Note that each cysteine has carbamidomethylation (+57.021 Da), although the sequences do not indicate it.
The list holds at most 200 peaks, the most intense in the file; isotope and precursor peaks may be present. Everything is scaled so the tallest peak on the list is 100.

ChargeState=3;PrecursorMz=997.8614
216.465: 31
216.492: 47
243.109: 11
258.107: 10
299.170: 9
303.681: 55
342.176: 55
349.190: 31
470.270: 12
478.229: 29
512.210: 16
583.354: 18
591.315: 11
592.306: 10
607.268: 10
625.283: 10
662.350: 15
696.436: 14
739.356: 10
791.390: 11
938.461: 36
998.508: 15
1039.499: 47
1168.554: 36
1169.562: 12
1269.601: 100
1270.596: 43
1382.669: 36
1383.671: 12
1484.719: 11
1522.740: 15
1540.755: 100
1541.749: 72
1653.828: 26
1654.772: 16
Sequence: EGAANSILIKVNQIGTLTETFEAIEMAK (fairly high, 90%)
Formula: C131H219N33O44S
Calculated monoisotopic mass: 2990.5634 Da
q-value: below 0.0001
Organism: Streptococcus mutans
Order not fixed by the main ion series: E1-A3, A4-Q13, G15-T16, M26-K28
Fragment matches:
- int. NQ, 243.109
- b(3), 258.107
- int. QIG, 299.170
- int. VNQ, 342.176
- y(3), 349.190
- int. KVNQ, 470.270
- y(4), 478.229
- b(6)-H2O, 512.210
- y(5), 591.315
- b(7)-H2O, 625.283
- y(6), 662.350
- b(8)-NH3, 739.356
- y(7), 791.390
- y(8), 938.461
- y(9), 1039.499
- y(10), 1168.554
- y(10) isotope, 1169.562
- y(11), 1269.601
- y(11) isotope, 1270.596
- y(12), 1382.669
- y(12) isotope, 1383.671
- y(14)-H2O, 1522.740
- y(14), 1540.755
- y(14) isotope, 1541.749
- y(15), 1653.828

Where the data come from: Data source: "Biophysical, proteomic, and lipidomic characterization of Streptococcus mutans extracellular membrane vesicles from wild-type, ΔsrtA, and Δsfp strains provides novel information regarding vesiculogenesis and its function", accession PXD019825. The sample is from Streptococcus mutans serotype C. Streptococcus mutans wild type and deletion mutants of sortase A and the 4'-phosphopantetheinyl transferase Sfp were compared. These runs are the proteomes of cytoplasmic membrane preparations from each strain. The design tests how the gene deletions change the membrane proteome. The sample: material: cytoplasmic membrane; medium: Terleckyj defined medium; genotype: wild type. Digestion protease: trypsin. Note that the instrument was Q Exactive HF.